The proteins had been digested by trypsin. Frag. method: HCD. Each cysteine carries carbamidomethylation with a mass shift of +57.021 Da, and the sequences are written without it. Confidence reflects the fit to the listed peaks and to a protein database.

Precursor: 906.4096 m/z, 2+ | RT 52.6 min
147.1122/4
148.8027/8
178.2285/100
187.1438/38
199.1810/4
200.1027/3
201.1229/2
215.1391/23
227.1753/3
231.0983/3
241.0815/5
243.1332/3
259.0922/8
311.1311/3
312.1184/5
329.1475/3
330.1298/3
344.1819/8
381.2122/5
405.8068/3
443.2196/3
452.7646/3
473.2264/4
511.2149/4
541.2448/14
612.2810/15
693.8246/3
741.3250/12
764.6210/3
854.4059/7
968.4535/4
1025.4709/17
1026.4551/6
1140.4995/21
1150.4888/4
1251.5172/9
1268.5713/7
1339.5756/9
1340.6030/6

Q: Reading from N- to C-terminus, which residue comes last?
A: Lysine, written K.

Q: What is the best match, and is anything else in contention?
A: TLEEAQDGNLEACYAK
Confidence: 99%

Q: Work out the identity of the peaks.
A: {"147.11": "y1", "187.14": "a2", "200.10": "int. AQ", "201.12": "y2-NH3", "215.14": "b2", "231.10": "int. EE-CO", "241.08": "int. EE-H2O", "243.13": "int. LE", "259.09": "int. EE", "312.12": "int. EEA-H2O", "329.15": "int. EAQ", "330.13": "int. EEA", "344.18": "b3", "381.21": "y3", "473.23": "b4", "541.24": "y4", "612.28": "y5", "741.33": "y6", "854.41": "y7", "968.45": "y8", "1025.47": "y9", "1140.50": "y10", "1251.52": "y11-NH3", "1268.57": "y11"}